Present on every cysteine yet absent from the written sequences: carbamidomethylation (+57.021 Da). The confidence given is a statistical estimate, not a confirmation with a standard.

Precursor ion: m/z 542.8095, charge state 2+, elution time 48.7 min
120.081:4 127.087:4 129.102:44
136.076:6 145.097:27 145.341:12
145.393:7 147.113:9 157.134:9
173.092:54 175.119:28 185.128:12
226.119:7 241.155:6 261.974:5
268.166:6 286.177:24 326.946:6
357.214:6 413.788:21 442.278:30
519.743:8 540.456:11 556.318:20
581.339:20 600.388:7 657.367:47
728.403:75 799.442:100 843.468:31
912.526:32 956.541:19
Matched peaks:
- 145.10: a2
- 157.13: int AL-CO
- 173.09: b2
- 175.12: y1
- 185.13: int AL
- 268.17: b3-H2O
- 286.18: b3
- 357.21: b4
- 442.28: y4
- 556.32: y5
- 657.37: y6
- 728.40: y7
- 799.44: y8
- 912.53: y9
Top candidate: TALAATNPAVR
Assignment confidence: very high
Modified residues: none | Mass error: +0.7 ppm | Intensity explained: 68% | Backbone bonds with an ion: 7 of 10 | Protein match: Cytoskeleton-associated protein 5 (CKAP5, Q14008) | Position in protein: 762-772 | Measured neutral mass: 1083.604 Da | Order not shown by the fragments: T1-A2, P8-V10

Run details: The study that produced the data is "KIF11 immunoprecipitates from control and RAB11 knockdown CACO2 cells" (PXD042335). Material from Homo sapiens was analysed. Sample conditions: strain: Caco2; material: cell lysate immunoprecipitate; genotype: control; treatment: anti-KIF11 immunoprecipitation. The peptides result from digestion with trypsin. Fragmentation by HCD; spectra measured on Q Exactive HF.